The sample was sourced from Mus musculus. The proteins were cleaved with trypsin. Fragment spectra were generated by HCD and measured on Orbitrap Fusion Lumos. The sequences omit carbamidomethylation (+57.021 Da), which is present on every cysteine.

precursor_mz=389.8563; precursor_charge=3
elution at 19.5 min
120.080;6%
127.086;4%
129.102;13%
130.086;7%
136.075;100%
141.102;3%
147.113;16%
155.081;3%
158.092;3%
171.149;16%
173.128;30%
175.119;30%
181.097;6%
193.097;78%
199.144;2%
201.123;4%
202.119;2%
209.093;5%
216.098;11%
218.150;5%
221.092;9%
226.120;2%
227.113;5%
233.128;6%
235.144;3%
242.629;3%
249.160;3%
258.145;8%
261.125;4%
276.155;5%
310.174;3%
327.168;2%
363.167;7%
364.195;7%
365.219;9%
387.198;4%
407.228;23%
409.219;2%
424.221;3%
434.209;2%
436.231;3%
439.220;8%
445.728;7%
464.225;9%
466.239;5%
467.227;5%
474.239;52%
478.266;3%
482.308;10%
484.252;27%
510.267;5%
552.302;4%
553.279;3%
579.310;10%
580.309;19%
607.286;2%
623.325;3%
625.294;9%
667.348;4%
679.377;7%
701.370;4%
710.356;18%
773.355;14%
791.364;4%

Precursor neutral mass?
Using (m/z − 1.00728) × 3, the mass is 1166.547 Da.

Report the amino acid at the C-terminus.
Arginine, written R.

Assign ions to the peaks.
175.119 is y(1) | 387.198 is y(3) | 484.252 is y(4) | 242.629 is y(4)++ | 364.195 is y(6)++ | 445.728 is y(7)++ | 474.239 is y(8)++ | 221.092 is b(2) | 158.092 is y(1)-NH3 | 466.239 is y(4)-H2O | 467.227 is y(4)-NH3 | 623.325 is y(5)-NH3 | 710.356 is y(6)-NH3 | 193.097 is a(2) | 464.225 is internal GYSR | 136.075 is immonium Y

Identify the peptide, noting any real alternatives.
GYGYSRPPDR (prob. 99%)

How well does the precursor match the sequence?
The m/z calculates to 389.8562, so the error is +0.2 ppm.

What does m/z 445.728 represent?
The peak at m/z 445.728 belongs to y(7)++, i.e. the last 7 residues (YSRPPDR), charge 2+.

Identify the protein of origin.
Serine hydrolase BPHL (Bphl, Q8R164), residues 98 to 107.

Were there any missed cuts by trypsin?
None were missed.